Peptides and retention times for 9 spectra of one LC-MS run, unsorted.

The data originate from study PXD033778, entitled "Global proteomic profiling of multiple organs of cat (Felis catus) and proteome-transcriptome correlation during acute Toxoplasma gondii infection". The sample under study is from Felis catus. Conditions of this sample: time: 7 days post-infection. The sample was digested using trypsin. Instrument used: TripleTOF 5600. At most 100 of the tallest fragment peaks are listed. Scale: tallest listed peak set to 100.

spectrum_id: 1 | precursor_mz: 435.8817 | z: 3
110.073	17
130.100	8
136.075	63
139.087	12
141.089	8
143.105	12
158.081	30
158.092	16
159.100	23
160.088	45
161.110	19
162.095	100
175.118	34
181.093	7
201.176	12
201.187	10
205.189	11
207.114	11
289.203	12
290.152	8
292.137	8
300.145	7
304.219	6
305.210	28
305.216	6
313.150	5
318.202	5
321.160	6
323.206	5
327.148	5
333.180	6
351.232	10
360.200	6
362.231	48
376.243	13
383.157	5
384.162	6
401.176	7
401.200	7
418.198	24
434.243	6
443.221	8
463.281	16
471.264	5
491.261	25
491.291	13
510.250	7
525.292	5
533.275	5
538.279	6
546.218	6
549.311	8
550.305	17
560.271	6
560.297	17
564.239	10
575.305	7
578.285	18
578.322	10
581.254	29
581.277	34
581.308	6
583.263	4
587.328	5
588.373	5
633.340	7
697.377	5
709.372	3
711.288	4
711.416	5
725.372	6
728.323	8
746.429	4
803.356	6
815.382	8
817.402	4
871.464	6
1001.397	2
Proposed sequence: [+304.2054]-GESFYQDR
ID confidence: very strong
Assignments: 136.075 = Y immonium; 158.092 = y1-17; 175.118 = y1; 305.210 = whole tag; 362.231 = b1; 401.176 = y3-17; 418.198 = y3; 463.281 = a2; 550.305 = a3; 560.297 = b3-18; 564.239 = y4-17; 581.277 = y4; 697.377 = a4; 725.372 = b4; 728.323 = y5; 815.382 = y6
RT (min): 19.3

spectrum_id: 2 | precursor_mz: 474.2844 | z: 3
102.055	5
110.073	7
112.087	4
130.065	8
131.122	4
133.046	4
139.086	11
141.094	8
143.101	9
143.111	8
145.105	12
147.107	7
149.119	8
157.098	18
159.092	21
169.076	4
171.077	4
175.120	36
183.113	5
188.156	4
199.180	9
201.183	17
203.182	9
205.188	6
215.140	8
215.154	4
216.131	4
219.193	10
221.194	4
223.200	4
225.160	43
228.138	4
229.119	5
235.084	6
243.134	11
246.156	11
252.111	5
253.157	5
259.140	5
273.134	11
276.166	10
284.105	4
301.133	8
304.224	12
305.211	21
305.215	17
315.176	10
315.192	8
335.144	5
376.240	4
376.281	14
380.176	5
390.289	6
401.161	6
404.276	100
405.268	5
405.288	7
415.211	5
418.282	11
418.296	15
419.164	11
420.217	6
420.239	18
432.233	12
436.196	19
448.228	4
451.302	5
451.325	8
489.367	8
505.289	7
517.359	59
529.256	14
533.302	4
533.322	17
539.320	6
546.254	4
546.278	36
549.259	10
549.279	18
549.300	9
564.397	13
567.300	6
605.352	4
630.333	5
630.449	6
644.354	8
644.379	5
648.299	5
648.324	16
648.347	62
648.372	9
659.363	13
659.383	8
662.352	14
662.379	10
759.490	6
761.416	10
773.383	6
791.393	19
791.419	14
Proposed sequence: [+304.2054]-VLIEILC[+57.0215]TR
ID confidence: very strong
Assignments: 102.055 = E immonium; 112.087 = R-17 immonium; 175.120 = y1; 259.140 = y2-17; 276.166 = y2; 305.211 = whole tag; 376.281 = a1; 404.276 = b1; 419.164 = y3-17; 436.196 = y3; 489.367 = a2; 517.359 = b2; 549.279 = y4; 630.449 = b3; 644.354 = y5-18; 759.490 = b4; 791.419 = y6
RT (min): 49.7

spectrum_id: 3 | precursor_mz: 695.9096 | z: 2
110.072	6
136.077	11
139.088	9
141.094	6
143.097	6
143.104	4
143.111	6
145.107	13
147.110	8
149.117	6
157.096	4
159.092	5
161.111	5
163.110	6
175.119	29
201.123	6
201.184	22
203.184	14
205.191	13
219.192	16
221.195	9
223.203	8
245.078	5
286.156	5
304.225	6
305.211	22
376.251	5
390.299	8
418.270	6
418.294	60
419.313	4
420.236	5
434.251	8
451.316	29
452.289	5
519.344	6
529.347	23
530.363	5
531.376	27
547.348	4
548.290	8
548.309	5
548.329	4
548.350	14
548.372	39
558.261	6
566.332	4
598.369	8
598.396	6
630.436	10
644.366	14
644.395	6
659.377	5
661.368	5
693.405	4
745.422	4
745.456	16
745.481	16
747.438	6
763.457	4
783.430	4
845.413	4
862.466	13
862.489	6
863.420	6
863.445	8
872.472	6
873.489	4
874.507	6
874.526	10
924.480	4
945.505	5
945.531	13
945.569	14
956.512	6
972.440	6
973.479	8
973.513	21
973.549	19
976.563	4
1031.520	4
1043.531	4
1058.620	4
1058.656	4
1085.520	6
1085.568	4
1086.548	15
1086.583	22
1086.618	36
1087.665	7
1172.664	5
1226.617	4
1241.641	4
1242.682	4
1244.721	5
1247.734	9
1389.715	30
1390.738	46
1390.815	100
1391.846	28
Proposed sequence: [+304.2054]-LTLDDLLQR
ID confidence: strong
Assignments: 175.119 = y1; 286.156 = y2-17; 305.211 = whole tag; 390.299 = a1; 418.294 = b1; 519.344 = b2; 529.347 = y4; 644.366 = y5; 862.489 = b5; 872.472 = y7; 956.512 = y8-17; 973.549 = y8; 1390.815 = p
RT (min): 42.6

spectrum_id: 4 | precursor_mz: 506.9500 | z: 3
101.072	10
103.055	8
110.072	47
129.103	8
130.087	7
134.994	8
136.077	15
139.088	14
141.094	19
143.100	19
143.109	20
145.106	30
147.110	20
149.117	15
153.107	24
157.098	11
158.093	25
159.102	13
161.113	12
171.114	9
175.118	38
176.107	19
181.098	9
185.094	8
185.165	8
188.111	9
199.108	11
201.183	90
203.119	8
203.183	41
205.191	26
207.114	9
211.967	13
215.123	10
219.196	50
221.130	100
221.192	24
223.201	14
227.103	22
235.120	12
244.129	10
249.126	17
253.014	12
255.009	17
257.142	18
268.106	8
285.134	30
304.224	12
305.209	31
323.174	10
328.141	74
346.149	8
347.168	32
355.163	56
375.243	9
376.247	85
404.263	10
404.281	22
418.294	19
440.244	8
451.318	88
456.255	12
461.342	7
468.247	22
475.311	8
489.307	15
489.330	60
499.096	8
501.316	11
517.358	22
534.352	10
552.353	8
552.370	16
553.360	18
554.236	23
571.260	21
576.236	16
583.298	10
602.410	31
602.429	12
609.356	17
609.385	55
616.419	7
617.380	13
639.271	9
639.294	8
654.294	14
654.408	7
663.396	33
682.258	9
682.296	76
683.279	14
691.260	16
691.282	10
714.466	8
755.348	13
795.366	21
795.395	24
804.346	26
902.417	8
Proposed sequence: [+304.2054]-AILILDNDGDR
ID confidence: very strong
Assignments: 158.093 = y1-17; 175.118 = y1; 305.209 = whole tag; 347.168 = y3; 376.247 = b1; 461.342 = a2; 489.330 = b2; 576.236 = y5; 602.410 = b3; 691.260 = y6; 804.346 = y7
RT (min): 36.1

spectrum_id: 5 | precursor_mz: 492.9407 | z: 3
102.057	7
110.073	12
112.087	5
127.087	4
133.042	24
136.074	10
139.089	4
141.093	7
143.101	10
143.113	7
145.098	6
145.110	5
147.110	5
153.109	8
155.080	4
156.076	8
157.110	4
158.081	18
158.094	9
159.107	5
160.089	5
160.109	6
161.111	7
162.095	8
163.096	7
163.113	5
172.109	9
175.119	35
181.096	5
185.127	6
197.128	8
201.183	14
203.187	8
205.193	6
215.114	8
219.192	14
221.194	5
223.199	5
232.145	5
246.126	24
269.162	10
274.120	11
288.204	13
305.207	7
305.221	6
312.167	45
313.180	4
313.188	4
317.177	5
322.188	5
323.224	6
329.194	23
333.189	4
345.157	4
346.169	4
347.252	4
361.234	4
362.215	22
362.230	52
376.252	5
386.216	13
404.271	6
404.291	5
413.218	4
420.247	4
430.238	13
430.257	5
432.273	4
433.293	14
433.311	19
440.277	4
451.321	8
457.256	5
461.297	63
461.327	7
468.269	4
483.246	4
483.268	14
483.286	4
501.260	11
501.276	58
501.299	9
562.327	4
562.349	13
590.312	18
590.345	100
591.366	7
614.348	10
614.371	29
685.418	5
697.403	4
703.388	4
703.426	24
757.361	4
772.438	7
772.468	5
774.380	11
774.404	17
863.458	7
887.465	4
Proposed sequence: [+304.2054]-GVEIC[+57.0215]IATPGR
ID confidence: very strong
Assignments: 112.087 = R-17 immonium; 127.087 = internal PG-28; 133.042 = C(cam) immonium; 155.080 = internal PG; 157.110 = y1-18; 158.094 = y1-17; 175.119 = y1; 185.127 = internal IA; 215.114 = y2-17; 232.145 = y2; 246.126 = internal IC[+57.0215]-28; 274.120 = internal IC[+57.0215]; 312.167 = y3-17; 329.194 = y3; 345.157 = internal C[+57.0215]IA; 362.230 = b1; 413.218 = y4-17; 430.238 = y4; 433.311 = a2; 461.297 = b2; 483.268 = y5-18; 501.276 = y5; 562.349 = a3; 590.345 = b3; 614.371 = y6; 685.418 = b4-18; 703.426 = b4; 757.361 = y7-17; 774.404 = y7; 863.458 = b5; 887.465 = y8
RT (min): 27.8

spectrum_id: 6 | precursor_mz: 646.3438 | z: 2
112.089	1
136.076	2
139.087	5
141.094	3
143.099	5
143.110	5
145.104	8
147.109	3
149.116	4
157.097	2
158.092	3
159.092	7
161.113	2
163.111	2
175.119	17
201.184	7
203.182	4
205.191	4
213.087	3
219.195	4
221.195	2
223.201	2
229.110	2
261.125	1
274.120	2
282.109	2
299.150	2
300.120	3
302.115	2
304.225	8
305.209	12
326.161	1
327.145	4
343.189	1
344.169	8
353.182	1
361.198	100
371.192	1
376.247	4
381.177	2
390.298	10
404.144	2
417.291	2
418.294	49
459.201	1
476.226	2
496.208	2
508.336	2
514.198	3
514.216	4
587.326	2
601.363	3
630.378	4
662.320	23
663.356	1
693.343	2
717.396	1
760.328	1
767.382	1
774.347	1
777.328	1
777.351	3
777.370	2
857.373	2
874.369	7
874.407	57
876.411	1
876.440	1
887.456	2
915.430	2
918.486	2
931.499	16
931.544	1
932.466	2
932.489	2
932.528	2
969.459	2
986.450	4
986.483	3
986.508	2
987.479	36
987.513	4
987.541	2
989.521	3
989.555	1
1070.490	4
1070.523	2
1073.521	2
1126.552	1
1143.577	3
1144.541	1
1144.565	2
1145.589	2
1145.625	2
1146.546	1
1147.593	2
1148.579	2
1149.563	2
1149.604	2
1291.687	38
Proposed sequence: [+304.2054]-LPDSVDWR
ID confidence: very strong
Assignments: 158.092 = y1-17; 159.092 = W immonium; 175.119 = y1; 213.087 = internal PD; 274.120 = internal DW-28; 282.109 = internal PDS-18; 300.120 = internal PDS; 302.115 = internal DW; 343.189 = y2-18; 344.169 = y2-17; 361.198 = y2; 390.298 = a1; 418.294 = b1; 459.201 = y3-17; 476.226 = y3; 514.216 = internal PDSVD; 630.378 = b3; 662.320 = y5; 717.396 = b4; 760.328 = y6-17; 777.351 = y6; 857.373 = y7-17; 874.407 = y7; 931.499 = b6; 1291.687 = p
RT (min): 31.4

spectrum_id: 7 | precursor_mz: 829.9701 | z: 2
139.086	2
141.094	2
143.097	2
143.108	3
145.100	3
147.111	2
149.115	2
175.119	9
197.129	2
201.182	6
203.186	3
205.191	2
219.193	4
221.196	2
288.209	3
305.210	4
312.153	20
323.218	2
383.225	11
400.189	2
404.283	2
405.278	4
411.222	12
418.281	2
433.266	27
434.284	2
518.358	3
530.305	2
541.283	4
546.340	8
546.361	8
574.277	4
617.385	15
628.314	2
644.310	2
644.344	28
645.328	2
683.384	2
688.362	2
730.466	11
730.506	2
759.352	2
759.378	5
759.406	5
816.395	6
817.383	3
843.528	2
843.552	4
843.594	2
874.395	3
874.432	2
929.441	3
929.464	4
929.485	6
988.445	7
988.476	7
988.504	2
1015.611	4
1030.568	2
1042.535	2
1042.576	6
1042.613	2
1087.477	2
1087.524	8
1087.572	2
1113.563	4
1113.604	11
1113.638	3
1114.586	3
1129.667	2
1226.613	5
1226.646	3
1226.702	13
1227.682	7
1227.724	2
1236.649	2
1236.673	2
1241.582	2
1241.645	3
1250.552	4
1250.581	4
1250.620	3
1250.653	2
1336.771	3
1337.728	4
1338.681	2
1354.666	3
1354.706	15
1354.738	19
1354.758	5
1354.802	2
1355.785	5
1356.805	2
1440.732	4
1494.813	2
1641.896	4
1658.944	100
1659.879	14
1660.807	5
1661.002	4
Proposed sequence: [+304.2054]-QLAIIGDNINQR
ID confidence: very strong
Assignments: 175.119 = y1; 400.189 = y3-17; 405.278 = a1; 433.266 = b1; 518.358 = a2; 530.305 = y4; 546.361 = b2; 617.385 = b3; 644.344 = y5; 730.466 = b4; 759.378 = y6; 816.395 = y7; 843.552 = b5; 929.485 = y8; 1015.611 = b7; 1042.576 = y9; 1113.604 = y10; 1129.667 = b8; 1226.702 = y11; 1356.805 = b10; 1658.944 = p
RT (min): 31.3

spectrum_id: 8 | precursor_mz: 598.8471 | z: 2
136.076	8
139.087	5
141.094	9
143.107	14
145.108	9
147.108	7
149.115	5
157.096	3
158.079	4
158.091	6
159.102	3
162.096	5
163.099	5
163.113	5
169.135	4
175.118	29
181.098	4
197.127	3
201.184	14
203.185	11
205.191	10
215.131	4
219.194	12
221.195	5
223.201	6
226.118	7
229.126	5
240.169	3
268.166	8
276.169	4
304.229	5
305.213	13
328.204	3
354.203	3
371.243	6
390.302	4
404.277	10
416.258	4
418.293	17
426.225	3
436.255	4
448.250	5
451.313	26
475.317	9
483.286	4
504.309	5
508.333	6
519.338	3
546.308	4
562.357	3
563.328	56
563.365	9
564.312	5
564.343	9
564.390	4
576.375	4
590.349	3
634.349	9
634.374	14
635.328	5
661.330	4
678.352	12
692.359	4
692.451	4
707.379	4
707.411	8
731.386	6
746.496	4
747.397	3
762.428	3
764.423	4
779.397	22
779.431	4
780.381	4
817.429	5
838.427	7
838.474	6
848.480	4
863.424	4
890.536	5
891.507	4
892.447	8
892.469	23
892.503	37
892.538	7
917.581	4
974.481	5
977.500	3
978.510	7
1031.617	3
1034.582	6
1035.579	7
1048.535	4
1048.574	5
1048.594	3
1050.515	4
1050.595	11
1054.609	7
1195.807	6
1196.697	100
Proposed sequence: [+304.2054]-ITDFGLAR
ID confidence: very strong
Assignments: 158.091 = y1-17; 175.118 = y1; 229.126 = y2-17; 305.213 = whole tag; 390.302 = a1; 416.258 = y4; 418.293 = b1; 519.338 = b2; 546.308 = y5-17; 563.328 = y5; 590.349 = p-17^2; 634.374 = b3; 661.330 = y6-17; 678.352 = y6; 779.397 = y7; 838.474 = b5
RT (min): 32.8

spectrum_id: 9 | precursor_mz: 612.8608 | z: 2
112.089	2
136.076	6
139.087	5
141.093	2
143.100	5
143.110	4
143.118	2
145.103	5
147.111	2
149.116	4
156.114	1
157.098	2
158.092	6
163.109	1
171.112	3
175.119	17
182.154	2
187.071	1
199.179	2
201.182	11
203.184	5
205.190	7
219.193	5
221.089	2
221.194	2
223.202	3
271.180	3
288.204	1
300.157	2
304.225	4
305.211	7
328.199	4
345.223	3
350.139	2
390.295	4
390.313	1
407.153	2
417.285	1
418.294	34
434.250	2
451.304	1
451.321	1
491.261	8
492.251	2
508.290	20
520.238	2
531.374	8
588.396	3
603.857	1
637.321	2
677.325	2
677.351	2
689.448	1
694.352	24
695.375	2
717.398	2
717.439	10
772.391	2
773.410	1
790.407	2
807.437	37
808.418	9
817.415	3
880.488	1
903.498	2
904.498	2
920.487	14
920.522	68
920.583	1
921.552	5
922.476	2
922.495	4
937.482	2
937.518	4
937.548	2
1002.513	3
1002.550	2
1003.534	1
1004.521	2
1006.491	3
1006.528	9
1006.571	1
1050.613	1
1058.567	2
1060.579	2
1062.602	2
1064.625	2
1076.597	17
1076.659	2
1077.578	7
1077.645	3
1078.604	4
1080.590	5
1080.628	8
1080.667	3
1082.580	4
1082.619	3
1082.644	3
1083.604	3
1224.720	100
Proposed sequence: [+304.2054]-LIGEYGLR
ID confidence: very strong
Assignments: 136.076 = Y immonium; 158.092 = y1-17; 175.119 = y1; 271.180 = y2-17; 288.204 = y2; 305.211 = whole tag; 328.199 = y3-17; 345.223 = y3; 390.295 = a1; 407.153 = internal GEYG; 418.294 = b1; 491.261 = y4-17; 508.290 = y4; 531.374 = b2; 588.396 = b3; 603.857 = p-18^2; 637.321 = y5; 677.325 = y6-17; 689.448 = a4; 694.352 = y6; 717.439 = b4; 790.407 = y7-17; 807.437 = y7; 937.518 = b6; 1050.613 = b7; 1224.720 = p
RT (min): 32.9